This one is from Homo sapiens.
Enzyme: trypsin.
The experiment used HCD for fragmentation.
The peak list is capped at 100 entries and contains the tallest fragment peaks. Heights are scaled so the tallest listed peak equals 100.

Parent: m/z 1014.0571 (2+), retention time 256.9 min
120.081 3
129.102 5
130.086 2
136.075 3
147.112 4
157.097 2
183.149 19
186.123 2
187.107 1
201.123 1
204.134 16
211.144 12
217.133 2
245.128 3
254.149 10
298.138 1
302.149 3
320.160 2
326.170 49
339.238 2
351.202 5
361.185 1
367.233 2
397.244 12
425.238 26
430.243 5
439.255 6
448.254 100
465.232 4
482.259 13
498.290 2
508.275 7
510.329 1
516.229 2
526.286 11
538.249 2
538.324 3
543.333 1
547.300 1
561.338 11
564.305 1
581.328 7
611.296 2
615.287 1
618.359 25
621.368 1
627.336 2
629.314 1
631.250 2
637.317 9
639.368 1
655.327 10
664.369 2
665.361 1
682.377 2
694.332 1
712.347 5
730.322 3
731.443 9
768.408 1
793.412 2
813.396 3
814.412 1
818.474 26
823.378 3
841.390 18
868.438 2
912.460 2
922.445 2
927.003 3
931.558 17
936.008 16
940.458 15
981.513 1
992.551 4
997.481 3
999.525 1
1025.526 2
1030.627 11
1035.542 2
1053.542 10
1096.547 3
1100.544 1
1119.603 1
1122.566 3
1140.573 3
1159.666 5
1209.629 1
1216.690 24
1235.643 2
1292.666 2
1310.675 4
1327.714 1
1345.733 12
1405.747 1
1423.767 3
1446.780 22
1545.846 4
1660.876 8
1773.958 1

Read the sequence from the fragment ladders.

Neutral mass 2026.100 Da (precursor m/z 1014.0571, 2+).

In the y series, reading runs from the C-terminus and begins at water plus a proton (19.018):
y1 147.112: +128.094 = K
y2 204.134: +57.022 = G
y3 351.202: +147.068 = F
y4 448.254: +97.052 = P
y5 561.338: +113.084 = L/I
y6 618.359: +57.021 = G
y7 731.443: +113.084 = L/I
y8 818.474: +87.031 = S
y9 931.558: +113.084 = L/I
y10 1030.627: +99.069 = V
y11 1159.666: +129.039 = E
y12 1216.690: +57.024 = G
y13 1345.733: +129.043 = E
y14 1446.780: +101.047 = T
y15 1545.846: +99.066 = V
y16 1660.876: +115.030 = D
y17 1773.958: +113.082 = L/I
From the final y ion to the whole peptide (MH+): 253.15 = possibly P + R (order not shown)

b ladder, starting at 1.007 for a proton, read from the N-terminus:
b? 157.097: +156.090 = possibly R, or G + V (order not shown)
b? 254.149: +97.052 = P
b? 367.233: +113.084 = L/I
b? 482.259: +115.026 = D
b? 581.328: +99.069 = V
b? 682.377: +101.049 = T
b? 868.438: +186.061 = possibly W, or A + D, or E + G (order not shown)
b? 997.481: +129.043 = E
b? 1096.547: +99.066 = V
b? 1209.629: +113.082 = L/I

Sequence with mass gaps: [156.090]PLDVTEGEVLSLGLPFGK. I and L are not distinguished.

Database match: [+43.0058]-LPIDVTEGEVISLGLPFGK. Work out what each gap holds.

156.090: [+43.0058]-L, 156.090 by calculation
Calculated mass 2026.099 Da; observed 2026.100 Da.

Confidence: 99%
Labelled peaks:
120.08,Imm-F
129.10,a1
130.09,y1-NH3
147.11,y1
157.10,b1
183.15,int. PI-CO
186.12,y2-H2O
187.11,y2-NH3
201.12,int. VT
204.13,y2
211.14,int. PI
217.13,int. PF-CO
245.13,int. PF
254.15,b2
302.15,int. PFG
326.17,int. PID
339.24,a3
351.20,y3
367.23,b3
425.24,int. PIDV
430.24,y4-H2O
448.25,y4
482.26,b4
526.29,int. PIDVT
561.34,y5
581.33,b5
618.36,y6
655.33,int. PIDVTE
664.37,b6-H2O
682.38,b6
731.44,y7
793.41,b7-H2O
818.47,y8
868.44,b8
927.00,y18-H2O^2+
931.56,y9
936.01,y18^2+
997.48,b9
1030.63,y10
1096.55,b10
1159.67,y11
1209.63,b11
1216.69,y12
1327.71,y13-H2O
1345.73,y13
1446.78,y14
1545.85,y15
1660.88,y16
1773.96,y17